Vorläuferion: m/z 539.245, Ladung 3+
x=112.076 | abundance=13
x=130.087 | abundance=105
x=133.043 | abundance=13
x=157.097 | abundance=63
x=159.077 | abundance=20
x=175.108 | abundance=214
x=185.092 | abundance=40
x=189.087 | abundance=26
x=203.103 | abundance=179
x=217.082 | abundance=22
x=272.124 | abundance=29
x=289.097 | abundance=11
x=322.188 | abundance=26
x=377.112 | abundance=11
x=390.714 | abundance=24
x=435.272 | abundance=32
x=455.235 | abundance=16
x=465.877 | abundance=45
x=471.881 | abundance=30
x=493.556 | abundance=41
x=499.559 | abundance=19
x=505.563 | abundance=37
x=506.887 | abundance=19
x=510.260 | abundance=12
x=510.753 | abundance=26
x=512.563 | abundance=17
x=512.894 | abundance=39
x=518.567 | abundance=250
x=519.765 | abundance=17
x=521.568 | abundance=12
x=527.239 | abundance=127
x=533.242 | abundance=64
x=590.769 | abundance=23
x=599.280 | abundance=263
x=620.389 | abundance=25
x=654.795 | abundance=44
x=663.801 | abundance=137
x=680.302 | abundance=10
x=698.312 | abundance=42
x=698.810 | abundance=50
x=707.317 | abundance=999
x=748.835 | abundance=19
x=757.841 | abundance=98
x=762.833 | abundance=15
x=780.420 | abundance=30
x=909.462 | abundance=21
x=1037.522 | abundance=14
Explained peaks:
322.188,y2 +FR
435.272,y3 +I
620.389,y5 +GK
780.420,y6 +C(+57.02)
390.714,y6^2
909.462,y7 +E
455.235,y7^2
1037.522,y8 +Q
599.280,y9^2 +C(+57.02)
663.801,y10^2 +E
707.317,y11^2 +S
471.881,y11^3
757.841,y12^2 +T
505.563,y12^3
203.103,b2 +TT
510.260,y8-H2O^2
510.753,y8-NH3^2
590.769,y9-NH3^2
654.795,y10-H2O^2
698.312,y11-H2O^2
698.810,y11-NH3^2
748.835,y12-H2O^2
185.092,b2-H2O
272.124,b3-H2O
175.108,a2
533.242,prec-H2O^3
189.087,int TS
217.082,int SE
289.097,int C(+57.02)Q
377.112,int SEC(+57.02)
133.043,Imm-C(cam)
Rank 1: TTSEC(+57.02)QEC(+57.02)GKIFR
Probability: 99%
PTMs: carbamidomethylation on C5 and carbamidomethylation on C8
Formula: C65H106N20O24S2
Matched intensity: 76%
Precursor neutral mass: 1614.713 Da

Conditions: Experimental condition: run type: standard. Acquired with HCD fragmentation. No biological sample was used; the peptides were synthesised.